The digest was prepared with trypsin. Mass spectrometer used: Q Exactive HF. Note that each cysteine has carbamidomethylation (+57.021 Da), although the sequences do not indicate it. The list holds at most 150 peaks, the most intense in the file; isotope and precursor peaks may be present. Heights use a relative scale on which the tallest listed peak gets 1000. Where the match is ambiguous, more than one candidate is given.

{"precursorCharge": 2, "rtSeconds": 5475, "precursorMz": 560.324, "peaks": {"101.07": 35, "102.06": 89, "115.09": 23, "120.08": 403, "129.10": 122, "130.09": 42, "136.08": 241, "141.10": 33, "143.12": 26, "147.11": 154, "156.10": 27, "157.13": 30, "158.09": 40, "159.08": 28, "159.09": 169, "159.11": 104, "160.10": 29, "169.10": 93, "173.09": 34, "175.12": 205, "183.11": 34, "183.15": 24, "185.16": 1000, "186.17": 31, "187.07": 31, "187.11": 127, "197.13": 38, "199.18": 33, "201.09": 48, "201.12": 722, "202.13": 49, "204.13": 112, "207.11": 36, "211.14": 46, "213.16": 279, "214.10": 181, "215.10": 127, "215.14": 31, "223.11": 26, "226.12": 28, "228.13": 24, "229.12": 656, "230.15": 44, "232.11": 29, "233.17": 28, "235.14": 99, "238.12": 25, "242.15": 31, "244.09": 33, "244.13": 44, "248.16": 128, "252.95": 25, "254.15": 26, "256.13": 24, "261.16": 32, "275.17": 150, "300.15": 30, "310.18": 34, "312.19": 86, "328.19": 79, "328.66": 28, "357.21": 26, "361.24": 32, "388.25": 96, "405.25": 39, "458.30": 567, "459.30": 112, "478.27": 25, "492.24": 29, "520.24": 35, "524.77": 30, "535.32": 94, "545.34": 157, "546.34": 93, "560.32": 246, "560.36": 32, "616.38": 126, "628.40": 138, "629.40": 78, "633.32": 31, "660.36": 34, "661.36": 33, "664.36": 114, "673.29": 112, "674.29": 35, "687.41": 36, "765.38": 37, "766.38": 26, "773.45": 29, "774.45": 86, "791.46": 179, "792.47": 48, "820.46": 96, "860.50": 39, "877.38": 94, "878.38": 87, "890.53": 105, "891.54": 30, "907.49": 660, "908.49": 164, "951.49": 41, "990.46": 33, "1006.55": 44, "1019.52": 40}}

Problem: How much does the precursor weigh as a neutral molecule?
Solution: 1118.633 Da, found by subtracting 1.00728 from the m/z and multiplying the difference by 2.

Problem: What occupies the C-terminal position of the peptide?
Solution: Lysine, K.

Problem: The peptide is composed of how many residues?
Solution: Length: 11 residues.

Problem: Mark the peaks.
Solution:
147.11 → y(1) +K
204.13 → y(2) +G
275.17 → y(3) +A
388.25 → y(4) +L
535.32 → y(5) +F
664.36 → y(6) +E
820.46 → y(8) +GV
907.49 → y(9) +S
1006.55 → y(10) +V
213.16 → b(2) +LV
357.21 → b(4) +SG
129.10 → y(1)-18
130.09 → y(1)-17
187.11 → y(2)-17
185.16 → a(2)
226.12 → int VSG-18
242.15 → int LAG
244.13 → int VSG
102.06 → immonium E
120.08 → immonium F
186.17 → a(2) M+1
908.49 → y(9) M+1

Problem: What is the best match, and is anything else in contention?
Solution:
1. LVSGVEFLAGK - very strong

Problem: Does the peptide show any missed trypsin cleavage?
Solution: It has none.

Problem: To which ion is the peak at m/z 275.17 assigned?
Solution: Ion: y(3). m/z: 275.17. Corresponds to the last 3 residues (AGK), charge 1+.

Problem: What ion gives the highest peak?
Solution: The peak at m/z 185.16 is a(2): the first 2 residues (LV), charge 1+, minus CO.

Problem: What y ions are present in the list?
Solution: y1, y2, y3, y4, y5, y6, y8, y9 and y10.